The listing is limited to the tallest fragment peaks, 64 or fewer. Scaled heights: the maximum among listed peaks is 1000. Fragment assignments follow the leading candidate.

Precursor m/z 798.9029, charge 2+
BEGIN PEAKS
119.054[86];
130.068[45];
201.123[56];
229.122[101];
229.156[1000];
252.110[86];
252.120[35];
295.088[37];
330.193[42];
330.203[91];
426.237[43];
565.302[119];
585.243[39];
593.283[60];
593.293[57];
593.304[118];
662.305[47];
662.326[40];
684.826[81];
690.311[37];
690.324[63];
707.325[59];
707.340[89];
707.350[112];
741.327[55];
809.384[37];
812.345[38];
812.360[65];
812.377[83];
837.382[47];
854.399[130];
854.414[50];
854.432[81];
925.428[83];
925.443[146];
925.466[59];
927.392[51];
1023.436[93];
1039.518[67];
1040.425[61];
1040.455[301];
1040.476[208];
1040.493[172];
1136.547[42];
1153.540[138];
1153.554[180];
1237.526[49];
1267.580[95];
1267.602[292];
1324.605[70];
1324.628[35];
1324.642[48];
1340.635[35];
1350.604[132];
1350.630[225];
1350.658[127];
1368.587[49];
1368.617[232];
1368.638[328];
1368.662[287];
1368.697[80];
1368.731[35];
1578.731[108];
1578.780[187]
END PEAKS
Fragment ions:
201.123 → a2
229.122 → b2
229.156 → y2
252.110 → int(NH)
330.203 → y3
426.237 → y4-H2O
593.304 → b5
684.826 → b12++
690.324 → b6-NH3
707.350 → b6
837.382 → b7-NH3
854.414 → b7
925.443 → b8
1023.436 → b9-NH3
1040.476 → b9
1136.547 → b10-NH3
1153.554 → b10
1267.602 → b11
1350.630 → b12-H2O
1350.658 → y12-H2O
1368.662 → b12
1368.697 → y12
Putative peptide: IDLNHNFADLNTPL
P(correct): 99%
Molecular formula: C71H109N19O23 | Calculated monoisotopic mass: 1595.7944 Da | Precursor error: -2.0 ppm | Bonds covered: 9 of 13 | Protein: Probable carboxypeptidase X1 (CPXM1, Q96SM3) | Observed mass: 1595.791 Da | Order taken from the database: I1-D2, L3-H5, P13-L14

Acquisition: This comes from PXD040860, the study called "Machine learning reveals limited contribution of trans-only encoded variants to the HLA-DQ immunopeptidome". Sampled organism(s): Homo sapiens. Experimental condition: run type: fraction series; strain: IHW09084; material: HLA-homozygous B lymphoblastoid cells; medium: RPMI with 15% fetal bovine serum and sodium pyruvate; extract: HLA-DQ-bound peptides (SPVL3 antibody affinity eluate); fraction: RP-HPLC fraction 23. Undigested sample; no protease applied. Mass spectrometer: TripleTOF 5600.